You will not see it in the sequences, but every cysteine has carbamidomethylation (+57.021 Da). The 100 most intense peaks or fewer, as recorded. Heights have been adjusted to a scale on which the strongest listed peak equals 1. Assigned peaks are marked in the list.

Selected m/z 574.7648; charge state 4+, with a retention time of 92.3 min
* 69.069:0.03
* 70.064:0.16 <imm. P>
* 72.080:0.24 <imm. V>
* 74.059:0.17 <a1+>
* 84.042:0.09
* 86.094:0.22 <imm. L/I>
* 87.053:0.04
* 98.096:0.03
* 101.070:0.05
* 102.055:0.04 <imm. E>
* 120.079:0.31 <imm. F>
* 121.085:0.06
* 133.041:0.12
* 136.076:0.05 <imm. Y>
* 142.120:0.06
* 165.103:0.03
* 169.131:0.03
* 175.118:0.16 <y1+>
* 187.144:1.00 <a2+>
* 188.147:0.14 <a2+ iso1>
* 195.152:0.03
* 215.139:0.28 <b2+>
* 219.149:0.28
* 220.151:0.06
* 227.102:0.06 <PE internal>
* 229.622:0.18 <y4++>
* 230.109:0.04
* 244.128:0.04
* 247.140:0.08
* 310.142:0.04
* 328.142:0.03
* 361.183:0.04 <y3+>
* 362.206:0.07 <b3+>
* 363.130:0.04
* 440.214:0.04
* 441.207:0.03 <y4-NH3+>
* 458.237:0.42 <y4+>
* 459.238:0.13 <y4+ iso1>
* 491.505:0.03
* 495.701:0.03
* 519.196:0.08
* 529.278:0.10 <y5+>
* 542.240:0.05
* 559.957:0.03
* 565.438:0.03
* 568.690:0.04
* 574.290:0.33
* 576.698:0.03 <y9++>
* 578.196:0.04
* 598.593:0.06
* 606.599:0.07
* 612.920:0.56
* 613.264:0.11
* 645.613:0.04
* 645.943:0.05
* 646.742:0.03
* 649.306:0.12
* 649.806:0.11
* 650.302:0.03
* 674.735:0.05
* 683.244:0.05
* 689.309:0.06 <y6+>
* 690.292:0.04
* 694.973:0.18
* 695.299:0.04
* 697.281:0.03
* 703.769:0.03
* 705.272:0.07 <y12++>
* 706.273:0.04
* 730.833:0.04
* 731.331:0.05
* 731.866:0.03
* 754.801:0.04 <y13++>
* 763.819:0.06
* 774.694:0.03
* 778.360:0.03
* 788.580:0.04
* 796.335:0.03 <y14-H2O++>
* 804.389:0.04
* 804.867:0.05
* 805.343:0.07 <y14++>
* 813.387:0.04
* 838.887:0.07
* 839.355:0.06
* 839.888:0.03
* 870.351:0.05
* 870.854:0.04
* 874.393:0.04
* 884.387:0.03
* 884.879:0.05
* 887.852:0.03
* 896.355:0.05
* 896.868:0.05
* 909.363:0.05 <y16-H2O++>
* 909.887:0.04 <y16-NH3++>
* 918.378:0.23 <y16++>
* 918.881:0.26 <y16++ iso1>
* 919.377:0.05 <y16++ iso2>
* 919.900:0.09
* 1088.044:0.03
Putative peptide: TLFVPETVGTVDYFCAPGER and a calcium ion in place of two protons (+37.947 Da), position not fixed by the fragments, probability 90%
Precursor neutral mass: 2295.030 Da

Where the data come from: Organism(s): Haloferax mediterranei ATCC 33500. Conditions of this sample: strain: R-4 (ATCC 33500); material: membrane fraction (detergent micelles); genotype: wild type; treatment: anaerobic with 50 mM nitrate (denitrifying); time: 6 days anaerobic incubation; medium: 20% salt water with 0.5% yeast extract; extract: Triton X-100 solubilised membrane proteins; method: reversed-phase peptide LC, positive ESI QTOF, Auto MS/MS. The protease here was trypsin. Fragmentation was done with CID.